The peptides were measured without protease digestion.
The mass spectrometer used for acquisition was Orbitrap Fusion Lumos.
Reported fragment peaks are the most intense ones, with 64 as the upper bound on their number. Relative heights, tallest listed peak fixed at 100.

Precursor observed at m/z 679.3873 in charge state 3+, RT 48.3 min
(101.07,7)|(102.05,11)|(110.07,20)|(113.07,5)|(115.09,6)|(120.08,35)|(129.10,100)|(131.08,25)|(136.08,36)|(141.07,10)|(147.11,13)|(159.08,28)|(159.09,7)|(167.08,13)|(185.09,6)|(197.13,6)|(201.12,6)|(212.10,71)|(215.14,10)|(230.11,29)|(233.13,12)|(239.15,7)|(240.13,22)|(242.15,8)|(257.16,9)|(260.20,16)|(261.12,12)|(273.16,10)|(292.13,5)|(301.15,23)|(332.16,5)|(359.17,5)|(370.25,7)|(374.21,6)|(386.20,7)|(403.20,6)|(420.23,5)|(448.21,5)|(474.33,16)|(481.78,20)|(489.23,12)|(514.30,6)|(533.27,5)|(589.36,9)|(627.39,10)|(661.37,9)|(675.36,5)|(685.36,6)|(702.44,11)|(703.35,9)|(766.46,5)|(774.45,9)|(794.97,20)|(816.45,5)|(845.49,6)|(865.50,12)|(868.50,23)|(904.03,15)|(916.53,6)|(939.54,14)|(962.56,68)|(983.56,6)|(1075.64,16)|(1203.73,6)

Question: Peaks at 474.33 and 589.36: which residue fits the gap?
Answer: The peaks are 115.03 apart, matching aspartate (D) with residue mass 115.03.

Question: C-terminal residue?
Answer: K, that is, lysine.

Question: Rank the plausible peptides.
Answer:
* ASAAFGSLQKLPYIDTLLK 99%

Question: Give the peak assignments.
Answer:
101.07	immonium Q
120.08	immonium F
129.10	y1-H2O
131.08	a2
136.08	immonium Y
141.07	b2-H2O
147.11	y1
159.08	b2
197.13	internal-TL-H2O
201.12	internal-SL
212.10	b3-H2O
215.14	internal-TL
230.11	b3
233.13	internal-PY-CO
242.15	internal-LQ
257.16	internal-QK
260.20	y2
261.12	internal-PY
273.16	a4
292.13	internal-FGS
301.15	b4
370.25	internal-LQK
374.21	internal-LPY
386.20	internal-GSLQ
474.33	y4
481.78	y8 2+
489.23	internal-PYID
589.36	y5
702.44	y6
766.46	y13 2+
794.97	y14 2+
865.50	y7
868.50	y15 2+
904.03	y16 2+
939.54	y17 2+
962.56	y8
1075.64	y9
1203.73	y10

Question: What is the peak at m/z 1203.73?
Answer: m/z 1203.73 represents y10, namely the last 10 residues (KLPYIDTLLK), charge 1+.

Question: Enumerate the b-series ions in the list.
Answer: b2, b3 and b4.